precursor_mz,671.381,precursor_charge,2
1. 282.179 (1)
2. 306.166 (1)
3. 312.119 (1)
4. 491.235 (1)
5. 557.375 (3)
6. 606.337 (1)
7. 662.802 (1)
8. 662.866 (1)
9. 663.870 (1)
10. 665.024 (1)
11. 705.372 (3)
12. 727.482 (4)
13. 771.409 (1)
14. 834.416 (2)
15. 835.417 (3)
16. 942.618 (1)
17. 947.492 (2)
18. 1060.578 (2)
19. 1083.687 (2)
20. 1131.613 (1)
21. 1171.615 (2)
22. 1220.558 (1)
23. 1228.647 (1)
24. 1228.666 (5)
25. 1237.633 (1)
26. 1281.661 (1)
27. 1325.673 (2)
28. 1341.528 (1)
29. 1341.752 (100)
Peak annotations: 491.235: y4, 705.372: y5, 834.416: y6, 947.492: y7, 1060.578: y8, 1131.613: y9, 1228.666: y10, 282.179: b3, 662.866: p-NH3^2, 1341.752: p
Likeliest peptide: LPALLEK[hydroxyisobutyryl]NAMR
ID confidence: possible, 40%
Observed mass: 1340.747 Da

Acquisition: Species of origin: Mus musculus. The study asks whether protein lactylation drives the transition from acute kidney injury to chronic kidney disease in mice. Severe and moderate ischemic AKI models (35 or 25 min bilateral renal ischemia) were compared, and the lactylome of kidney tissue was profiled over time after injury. Conditions of this sample: material: kidney. The proteins had been digested by trypsin. The spectra were recorded on timsTOF Pro. Note that fragments of known charge are reported as if singly charged.